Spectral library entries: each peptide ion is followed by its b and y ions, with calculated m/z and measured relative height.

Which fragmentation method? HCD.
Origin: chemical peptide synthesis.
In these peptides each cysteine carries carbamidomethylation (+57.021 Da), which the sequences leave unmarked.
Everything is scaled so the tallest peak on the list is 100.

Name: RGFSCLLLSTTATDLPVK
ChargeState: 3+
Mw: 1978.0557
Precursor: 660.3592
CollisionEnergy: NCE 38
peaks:
147.1128 (29) = y1, 246.1812 (10) = y2, 304.6341 (3) = b5^2+, 343.2340 (91) = y3,
361.1761 (8) = b6^2+, 417.7182 (6) = b7^2+, 448.2303 (6) = b4, 456.3181 (34) = y4,
474.2602 (4) = b8^2+, 517.7762 (1) = b9^2+, 571.3450 (7) = y5, 608.2609 (68) = b5,
672.3926 (17) = y6, 721.3450 (100) = b6, 743.4298 (21) = y7, 834.4291 (88) = b7,
844.4775 (15) = y8, 945.5251 (11) = y9, 947.5131 (17) = b8, 1032.5571 (15) = y10,
1034.5452 (8) = b9, 1135.5929 (1) = b10, 1145.6412 (5) = y11, 1236.6405 (1) = b11

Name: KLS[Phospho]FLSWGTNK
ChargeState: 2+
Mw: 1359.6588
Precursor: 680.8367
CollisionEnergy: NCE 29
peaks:
147.1128 (36) = y1, 242.1863 (100) = b2, 261.1557 (48) = y2, 362.2034 (14) = y3,
409.1847 (10) = b3, 419.2249 (59) = y4, 605.3042 (50) = y5, 669.3372 (16) = b5,
692.3362 (86) = y6, 756.3691 (9) = b6, 805.4203 (47) = y7, 942.4485 (10) = b7,
952.4887 (74) = y8, 999.4700 (5) = b8, 1100.5176 (10) = b9, 1119.4871 (43) = y9,
1214.5605 (10) = b10, 1232.5712 (10) = y10

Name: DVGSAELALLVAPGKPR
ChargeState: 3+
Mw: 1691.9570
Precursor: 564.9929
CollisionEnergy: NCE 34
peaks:
175.1190 (4) = y1, 215.1026 (46) = b2, 272.1241 (12) = b3, 272.1717 (12) = y2,
277.6741 (13) = y5^2+, 313.1927 (5) = y6^2+, 359.1561 (3) = b4, 362.7269 (2) = y7^2+,
400.2667 (2) = y3, 419.2689 (4) = y8^2+, 457.2881 (7) = y4, 475.8109 (5) = y9^2+,
511.3295 (7) = y10^2+, 554.3409 (93) = y5, 567.8715 (7) = y11^2+, 625.3780 (93) = y6,
632.3928 (4) = y12^2+, 667.9114 (5) = y13^2+, 672.3199 (2) = b7, 711.4274 (4) = y14^2+,
724.4464 (100) = y7, 739.9381 (27) = y15^2+, 743.3570 (3) = b8, 837.5305 (79) = y8,
856.4411 (2) = b9, 950.6146 (51) = y9, 1021.6517 (42) = y10, 1134.7357 (10) = y11,
1263.7783 (1) = y12

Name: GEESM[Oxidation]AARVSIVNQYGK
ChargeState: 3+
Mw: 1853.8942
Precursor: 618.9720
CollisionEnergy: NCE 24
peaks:
147.1128 (4) = y1, 187.0713 (56) = b2, 204.1343 (5) = y2, 316.1139 (13) = b3,
354.6874 (5) = y6^2+, 367.1976 (5) = y3, 403.1460 (4) = b4, 424.6820 (18) = b8^2+,
474.2162 (11) = b9^2+, 495.2562 (5) = y4, 517.7322 (27) = b10^2+, 550.1813 (4) = b5,
574.2742 (9) = b11^2+, 582.3302 (16) = y10^2+, 609.2991 (29) = y5, 617.8488 (20) = y11^2+,
621.2184 (4) = b6, 623.8085 (5) = b12^2+, 653.3673 (27) = y12^2+, 708.3675 (55) = y6,
726.8850 (22) = y13^2+, 744.8592 (2) = b14^2+, 770.4011 (80) = y14^2+, 821.4516 (25) = y7,
834.9223 (100) = y15^2+, 848.3567 (5) = b8, 908.4836 (16) = y8, 947.4251 (4) = b9,
1007.5520 (4) = y9, 1034.4572 (7) = b10, 1147.5413 (4) = b11

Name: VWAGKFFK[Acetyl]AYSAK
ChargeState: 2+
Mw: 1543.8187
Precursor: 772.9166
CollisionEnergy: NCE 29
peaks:
147.1128 (23) = y1, 218.1499 (22) = y2, 286.1550 (100) = b2, 305.1819 (38) = y3,
357.1921 (30) = b3, 414.2136 (12) = b4, 468.2453 (22) = y4, 503.7791 (2) = b8^2+,
539.2824 (31) = y5, 542.3085 (9) = b5, 566.3135 (10) = y9^2+, 594.8242 (28) = y10^2+,
630.3428 (74) = y11^2+, 689.3770 (16) = b6, 709.3879 (24) = y6, 723.3824 (70) = y12^2+,
836.4454 (3) = b7, 856.4564 (43) = y7, 1003.5247 (86) = y8, 1006.5509 (8) = b8,
1077.5880 (10) = b9, 1131.6198 (22) = y9, 1188.6411 (53) = y10, 1240.6514 (5) = b10,
1259.6783 (87) = y11, 1327.6833 (2) = b11, 1398.7205 (2) = b12

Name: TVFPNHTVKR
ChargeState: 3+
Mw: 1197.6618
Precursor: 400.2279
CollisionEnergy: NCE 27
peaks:
175.1190 (7) = y1, 201.1234 (18) = b2, 303.2139 (1) = y2, 320.6981 (5) = y5^2+,
377.7196 (10) = y6^2+, 402.2823 (3) = y3, 426.2459 (67) = y7^2+, 499.7802 (100) = y8^2+,
503.3300 (11) = y4, 549.3143 (3) = y9^2+, 640.3889 (12) = y5, 754.4318 (11) = y6,
851.4846 (5) = y7

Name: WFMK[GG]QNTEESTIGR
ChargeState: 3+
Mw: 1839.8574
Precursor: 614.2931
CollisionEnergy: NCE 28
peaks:
175.1190 (7) = y1, 232.1404 (24) = y2, 334.1550 (33) = b2, 345.2245 (16) = y3,
354.1703 (3) = b4^2+, 446.2722 (30) = y4, 446.7222 (2) = y8^2+, 465.1955 (6) = b3,
475.2211 (2) = b6^2+, 503.7436 (2) = y9^2+, 525.7449 (4) = b7^2+, 533.3042 (78) = y5,
567.7729 (7) = y10^2+, 662.3468 (100) = y6, 688.8419 (34) = y11^2+, 707.3334 (7) = b4,
754.3621 (36) = y12^2+, 791.3893 (69) = y7, 827.8963 (18) = y13^2+, 835.3920 (7) = b5,
892.4371 (27) = y8, 949.4349 (5) = b6, 1006.4800 (19) = y9, 1050.4825 (2) = b7,
1134.5386 (20) = y10

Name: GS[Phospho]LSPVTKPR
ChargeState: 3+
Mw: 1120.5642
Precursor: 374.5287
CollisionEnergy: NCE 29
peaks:
136.5895 (1) = y2^2+, 175.1190 (15) = y1, 225.0271 (1) = b2, 251.1608 (5) = y4^2+,
272.1717 (62) = y2, 300.6950 (3) = y5^2+, 349.2214 (34) = y6^2+, 392.7374 (41) = y7^2+,
400.2667 (28) = y3, 501.3144 (100) = y4, 600.3828 (21) = y5, 697.4355 (9) = y6,
784.4676 (1) = y7

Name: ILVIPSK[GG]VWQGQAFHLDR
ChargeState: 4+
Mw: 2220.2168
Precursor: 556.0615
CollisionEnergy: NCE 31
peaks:
175.1190 (6) = y1, 227.1754 (39) = b2, 270.6481 (3) = y4^2+, 290.1459 (2) = y2,
326.2438 (17) = b3, 344.1823 (2) = y5^2+, 379.7008 (2) = y6^2+, 403.2299 (5) = y3,
439.3279 (2) = b4, 443.7301 (1) = y7^2+, 472.2408 (8) = y8^2+, 533.6111 (1) = y12^3+,
536.2701 (4) = y9^2+, 540.2889 (10) = y4, 562.6218 (2) = y13^3+, 594.9727 (100) = y14^3+,
629.3098 (12) = y10^2+, 632.6674 (15) = y15^3+, 678.8440 (5) = y11^2+, 687.3573 (7) = y5,
758.3944 (7) = y6, 799.9130 (3) = y12^2+, 843.4290 (6) = y13^2+, 886.4530 (2) = y7,
891.9553 (33) = y14^2+, 943.4744 (9) = y8, 948.4974 (2) = y15^2+, 1071.5330 (2) = y9,
1257.6123 (3) = y10

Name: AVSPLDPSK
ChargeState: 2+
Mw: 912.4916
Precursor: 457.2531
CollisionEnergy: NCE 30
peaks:
147.1128 (18) = y1, 171.1128 (53) = b2, 234.1448 (6) = y2, 258.1448 (13) = b3,
328.6843 (48) = y6^2+, 331.1976 (85) = y3, 372.2003 (31) = y7^2+, 446.2245 (15) = y4,
559.3086 (22) = y5, 656.3614 (59) = y6, 743.3934 (100) = y7, 767.3934 (1) = b8,
842.4618 (3) = y8

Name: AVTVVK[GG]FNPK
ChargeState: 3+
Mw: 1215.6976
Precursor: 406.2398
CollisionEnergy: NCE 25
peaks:
147.1128 (5) = y1, 171.1128 (60) = b2, 244.1656 (36) = y2, 272.1605 (11) = b3,
358.2085 (16) = y3, 371.2289 (4) = b4, 374.2110 (14) = y5^2+, 423.7452 (96) = y6^2+,
470.2973 (1) = b5, 473.2794 (28) = y7^2+, 505.2769 (59) = y4, 523.8033 (51) = y8^2+,
573.3375 (3) = y9^2+, 747.4148 (55) = y5, 846.4832 (100) = y6, 945.5516 (5) = y7

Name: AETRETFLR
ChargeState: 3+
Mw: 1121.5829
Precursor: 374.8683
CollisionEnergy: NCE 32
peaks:
175.1190 (100) = y1, 201.0870 (15) = b2, 288.2030 (15) = y2, 411.2350 (6) = y6^2+,
435.2714 (12) = y3, 458.2358 (2) = b4, 461.7589 (96) = y7^2+, 526.2802 (40) = y8^2+,
536.3191 (13) = y4, 665.3617 (19) = y5

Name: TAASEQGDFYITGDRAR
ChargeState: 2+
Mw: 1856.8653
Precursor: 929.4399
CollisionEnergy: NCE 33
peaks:
173.0921 (29) = b2, 175.1190 (21) = y1, 244.1292 (14) = b3, 246.1561 (21) = y2,
331.1612 (5) = b4, 402.2572 (61) = y3, 460.2038 (4) = b5, 476.2540 (2) = y8^2+,
549.7881 (100) = y9^2+, 574.3056 (4) = y5, 635.8124 (8) = y11^2+, 675.3533 (4) = y6,
699.8417 (23) = y12^2+, 760.3108 (22) = b8, 764.3630 (3) = y13^2+, 788.4373 (7) = y7,
807.8790 (15) = y14^2+, 843.3975 (16) = y15^2+, 878.9161 (3) = y16^2+, 951.5007 (7) = y8,
1070.4425 (2) = b10, 1098.5691 (26) = y9, 1270.6174 (8) = y11